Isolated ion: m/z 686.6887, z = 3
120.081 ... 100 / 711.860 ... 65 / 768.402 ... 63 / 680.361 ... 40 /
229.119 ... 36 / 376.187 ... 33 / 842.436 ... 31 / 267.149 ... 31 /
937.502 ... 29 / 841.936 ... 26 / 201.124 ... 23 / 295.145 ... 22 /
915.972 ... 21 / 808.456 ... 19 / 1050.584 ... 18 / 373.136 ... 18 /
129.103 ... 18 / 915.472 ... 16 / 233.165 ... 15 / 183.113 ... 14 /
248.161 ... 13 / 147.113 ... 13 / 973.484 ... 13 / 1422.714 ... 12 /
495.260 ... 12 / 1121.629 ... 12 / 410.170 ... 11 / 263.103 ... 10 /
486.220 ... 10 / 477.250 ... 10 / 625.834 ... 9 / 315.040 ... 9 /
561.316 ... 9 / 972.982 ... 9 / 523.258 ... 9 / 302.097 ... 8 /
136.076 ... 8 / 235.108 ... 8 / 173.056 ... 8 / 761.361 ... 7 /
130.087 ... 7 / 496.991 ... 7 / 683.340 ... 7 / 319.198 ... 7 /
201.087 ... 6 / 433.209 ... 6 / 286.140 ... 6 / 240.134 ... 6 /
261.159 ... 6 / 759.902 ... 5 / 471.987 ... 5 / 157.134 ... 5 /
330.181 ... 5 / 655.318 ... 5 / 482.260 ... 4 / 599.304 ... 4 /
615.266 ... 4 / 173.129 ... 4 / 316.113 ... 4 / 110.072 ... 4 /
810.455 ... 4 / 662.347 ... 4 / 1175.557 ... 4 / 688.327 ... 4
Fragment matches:
147.113	y1
248.161	y2
319.198	y3
482.260	y4
680.361	y6
808.456	y7
937.502	y8
1050.584	y9
1121.629	y10
561.316	y10++
625.834	y11++
1422.714	y13
711.860	y13++
768.402	y14++
841.936	y15++
915.472	y16++
972.982	y17++
229.119	b2
376.187	b3
523.258	b4
129.103	y1-H2O
130.087	y1-NH3
662.347	y6-H2O
201.124	a2
495.260	a4
173.056	int(GD)
201.087	int(EA)
233.165	int(FI-CO)
235.108	int(YA)
261.159	int(FI)
263.103	int(DF)
267.149	int(FF-CO)
286.140	int(IGD)
295.145	int(FF)
302.097	int(GDE)
316.113	int(DEA)
373.136	int(GDEA)
410.170	int(DFF)
433.209	int(FIGD)
120.081	imm. F
136.076	imm. Y
842.436	y15++ iso1
915.972	y16++ iso1
973.484	y17++ iso1
Match: LDFFIGDEAIEKPTYATK
Confidence: 99%
PTMs: none | Theoretical neutral mass: 2057.0357 Da | Precursor mass error: +4.1 ppm | Intensity explained: 87% | Backbone bonds with an ion: 15 of 17 | Protein match: Actin-related protein 3 (ACTR3, P61158) | Species: Homo sapiens | Measured neutral mass: 2057.044 Da

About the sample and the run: The sample analysed here came from Homo sapiens. The spectra were recorded with HCD fragmentation.